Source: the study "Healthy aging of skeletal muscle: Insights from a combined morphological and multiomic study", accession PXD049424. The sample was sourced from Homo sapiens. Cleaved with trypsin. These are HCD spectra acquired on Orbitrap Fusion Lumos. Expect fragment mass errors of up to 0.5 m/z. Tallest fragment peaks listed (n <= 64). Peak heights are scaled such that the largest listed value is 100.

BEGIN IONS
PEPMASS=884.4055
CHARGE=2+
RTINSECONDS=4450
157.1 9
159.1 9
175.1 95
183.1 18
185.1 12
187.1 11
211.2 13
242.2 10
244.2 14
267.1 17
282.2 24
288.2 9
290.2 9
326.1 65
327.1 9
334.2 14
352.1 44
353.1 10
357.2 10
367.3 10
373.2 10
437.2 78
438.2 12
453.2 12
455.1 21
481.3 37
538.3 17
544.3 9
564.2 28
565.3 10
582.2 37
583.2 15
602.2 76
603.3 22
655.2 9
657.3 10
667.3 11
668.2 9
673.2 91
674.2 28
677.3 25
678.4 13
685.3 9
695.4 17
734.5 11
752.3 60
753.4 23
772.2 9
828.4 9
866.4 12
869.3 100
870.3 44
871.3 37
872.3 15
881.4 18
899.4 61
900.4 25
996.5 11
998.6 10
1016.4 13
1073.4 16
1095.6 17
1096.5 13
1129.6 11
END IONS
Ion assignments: 175.1 (y1 +R); 326.1 (y2 +C(triox)); 455.1 (y3 +E); 602.2 (y4 +F); 673.2 (y5 +A); 772.2 (y6 +V); 869.3 (y7 +P); 1016.4 (y8 +F); 1073.4 (y9 +G); 352.1 (b3 +DVH); 481.3 (b4 +E); 582.2 (b5 +T); 695.4 (b6 +L); 752.3 (b7 +G); 899.4 (b8 +F); 996.5 (b9 +P); 1095.6 (b10 +V); 157.1 (y1-H2O); 437.2 (y3-H2O); 655.2 (y5-H2O); 334.2 (b3-H2O); 564.2 (b5-H2O); 677.3 (b6-H2O); 881.4 (b8-H2O); 187.1 (a2); 453.2 (a4); 667.3 (a6); 353.1 (b3 isotope); 438.2 (y3-H2O isotope); 565.3 (b5-H2O isotope); 583.2 (b5 isotope); 603.3 (y4 isotope); 674.2 (y5 isotope); 678.4 (b6-H2O isotope); 753.4 (b7 isotope); 870.3 (y7 isotope); 900.4 (b8 isotope); 1096.5 (b10 isotope)
Best hit: DVHETLGFPVAFEC(triox)R - good
Formula: C77H114N20O26S
Error: +1.7 ppm
Share of listed intensity explained: 78%
Cleavages seen: 12 of 14
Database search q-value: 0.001
Neutral mass: 1766.796 Da
Order not shown by the fragments: D1-H3